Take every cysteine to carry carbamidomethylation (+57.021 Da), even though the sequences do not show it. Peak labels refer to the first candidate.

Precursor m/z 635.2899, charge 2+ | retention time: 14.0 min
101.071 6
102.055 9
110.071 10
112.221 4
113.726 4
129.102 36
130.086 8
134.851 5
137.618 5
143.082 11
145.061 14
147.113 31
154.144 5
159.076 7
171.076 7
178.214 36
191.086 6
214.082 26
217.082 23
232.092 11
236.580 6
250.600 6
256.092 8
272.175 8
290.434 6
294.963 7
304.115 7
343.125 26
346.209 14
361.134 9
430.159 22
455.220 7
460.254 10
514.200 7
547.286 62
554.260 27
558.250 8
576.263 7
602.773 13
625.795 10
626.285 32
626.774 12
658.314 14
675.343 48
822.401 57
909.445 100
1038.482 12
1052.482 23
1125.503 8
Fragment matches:
- y1, 147.113
- y3, 346.209
- y4, 460.254
- y5, 547.286
- y6, 675.343
- y7, 822.401
- y8, 909.445
- y8^2+, 455.220
- y9, 1038.482
- y10, 1125.503
- b2, 145.061
- b3, 232.092
- b4, 361.134
- y1-H2O, 129.102
- y1-NH3, 130.086
- y6-NH3, 658.314
- y10-H2O^2+, 554.260
- b3-H2O, 214.082
- b4-H2O, 343.125
- b5-H2O, 430.159
- prec-H2O^2+, 626.285
- prec-NH3^2+, 626.774
- int SE, 217.082
- int SES, 304.115
- imm. Q, 101.071
- imm. E, 102.055
Proposed sequence: SGSESFQSNAQK (confident)
Modifications: none; Elemental formula: C51H80N16O22; Calculated mass: 1268.5633 Da; Precursor mass error: +1.5 ppm; Share of listed intensity explained: 75%; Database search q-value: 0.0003; Observed mass: 1268.565 Da; Stretches of unproven order: S1-G2, A10-Q11

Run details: Sample details: run type: standard; material: synthetic tryptic peptide pool. Measured on Orbitrap Fusion ETD (HCD). Origin: chemical peptide synthesis.